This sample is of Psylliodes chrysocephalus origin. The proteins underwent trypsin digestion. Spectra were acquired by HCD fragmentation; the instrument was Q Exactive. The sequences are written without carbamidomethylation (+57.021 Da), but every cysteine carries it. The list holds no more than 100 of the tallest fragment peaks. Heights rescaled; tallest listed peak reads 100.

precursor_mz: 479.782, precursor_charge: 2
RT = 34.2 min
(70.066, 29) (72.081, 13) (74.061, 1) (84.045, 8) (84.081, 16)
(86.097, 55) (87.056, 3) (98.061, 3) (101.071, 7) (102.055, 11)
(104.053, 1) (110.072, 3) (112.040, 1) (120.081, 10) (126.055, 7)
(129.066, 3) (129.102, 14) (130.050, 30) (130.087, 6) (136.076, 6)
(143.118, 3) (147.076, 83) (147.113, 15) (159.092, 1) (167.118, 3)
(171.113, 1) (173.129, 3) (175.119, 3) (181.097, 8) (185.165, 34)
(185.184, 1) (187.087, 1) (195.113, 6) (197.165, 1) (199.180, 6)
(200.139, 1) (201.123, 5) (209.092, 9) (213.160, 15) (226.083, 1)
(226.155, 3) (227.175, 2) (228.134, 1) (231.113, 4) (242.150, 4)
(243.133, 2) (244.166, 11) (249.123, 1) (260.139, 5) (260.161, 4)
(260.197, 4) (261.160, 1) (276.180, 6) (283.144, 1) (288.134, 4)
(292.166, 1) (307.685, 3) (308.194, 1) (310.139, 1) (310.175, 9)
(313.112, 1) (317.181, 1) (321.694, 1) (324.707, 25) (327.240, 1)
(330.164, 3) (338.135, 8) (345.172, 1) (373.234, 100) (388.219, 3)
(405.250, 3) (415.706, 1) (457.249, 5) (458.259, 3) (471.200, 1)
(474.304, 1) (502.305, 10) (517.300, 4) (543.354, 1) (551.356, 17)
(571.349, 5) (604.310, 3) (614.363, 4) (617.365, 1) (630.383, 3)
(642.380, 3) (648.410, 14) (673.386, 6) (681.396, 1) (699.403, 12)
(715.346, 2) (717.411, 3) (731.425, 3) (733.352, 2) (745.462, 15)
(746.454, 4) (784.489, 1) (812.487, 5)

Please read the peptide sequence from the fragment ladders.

Taking the precursor at m/z 479.782 with its charge of 2+, we get a neutral mass of 957.549 Da.

y series, read from the C-terminus, beginning at water plus a proton (19.018):
y1 147.076: +128.058 = Q
y2 260.161: +113.085 = L/I
y3 317.181: +57.020 = G
y4 388.219: +71.038 = A
Delta (MH+ - last y): 570.34 = a stretch that the mass alone does not identify

b ions in order from the N-terminus, measured from a proton (1.007):
b? 345.172: +344.165 = a stretch that the mass alone does not identify
b? 458.259: +113.087 = L/I
b? 571.349: +113.090 = L/I
b? 642.380: +71.031 = A
b? 699.403: +57.023 = G
b? 812.487: +113.084 = L/I
Delta (MH+ - H2O - last b): 128.06 = Q

That gives [gap 344.165]LLAGLQ; these steps do not settle the rest. I and L are not distinguished.

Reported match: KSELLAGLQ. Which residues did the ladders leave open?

344.165: KSE, 344.170 by calculation
Total: 957.549 Da calculated, 957.549 Da from the precursor.

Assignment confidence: 99%
Fragment assignments: {"147.076": "y1 +Q", "260.161": "y2 +L", "317.181": "y3 +G", "388.219": "y4 +A", "345.172": "b3 +KSE", "458.259": "b4 +L", "571.349": "b5 +L", "642.380": "b6 +A", "321.694": "b6^2", "699.403": "b7 +G", "812.487": "b8 +L", "129.066": "y1-H2O", "130.050": "y1-NH3", "242.150": "y2-H2O", "243.133": "y2-NH3", "681.396": "b7-H2O", "784.489": "a8", "330.164": "int(SEL)", "84.045": "imm. E-H2O", "84.081": "imm. K-NH3", "86.097": "imm. L/I", "101.071": "imm. Q", "102.055": "imm. E"}